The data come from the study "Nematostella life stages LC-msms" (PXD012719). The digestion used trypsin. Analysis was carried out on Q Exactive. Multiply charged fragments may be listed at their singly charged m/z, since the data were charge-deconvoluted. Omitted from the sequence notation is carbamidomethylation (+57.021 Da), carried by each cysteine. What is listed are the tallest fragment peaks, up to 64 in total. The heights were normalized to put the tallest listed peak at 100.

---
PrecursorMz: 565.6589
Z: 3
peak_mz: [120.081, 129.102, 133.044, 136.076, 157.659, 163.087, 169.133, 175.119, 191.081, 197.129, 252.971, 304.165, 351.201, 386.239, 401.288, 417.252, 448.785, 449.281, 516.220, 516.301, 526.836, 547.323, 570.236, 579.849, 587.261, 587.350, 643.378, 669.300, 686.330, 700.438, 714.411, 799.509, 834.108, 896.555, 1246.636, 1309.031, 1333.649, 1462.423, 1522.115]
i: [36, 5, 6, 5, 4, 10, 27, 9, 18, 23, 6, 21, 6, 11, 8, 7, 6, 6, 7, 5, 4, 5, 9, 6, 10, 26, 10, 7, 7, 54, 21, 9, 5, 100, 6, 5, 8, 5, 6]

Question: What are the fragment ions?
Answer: 169.133 int(PV-CO); 175.119 y1; 197.129 int(PV); 401.288 y3; 448.785 y8++; 516.220 b5; 570.236 b6-NH3; 587.261 b6; 587.350 y5; 669.300 b7-NH3; 686.330 b7; 700.438 y6; 799.509 y7; 896.555 y8

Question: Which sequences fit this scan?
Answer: MVGNNAVIPVLADILR
Probability correct: 99%

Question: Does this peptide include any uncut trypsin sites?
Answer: No missed cleavages.

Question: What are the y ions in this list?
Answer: y1, y3, y5, y6, y7 and y8.

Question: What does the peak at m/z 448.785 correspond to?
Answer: m/z 448.785 corresponds to y8++, i.e. the last 8 residues (PVLADILR), charge 2+.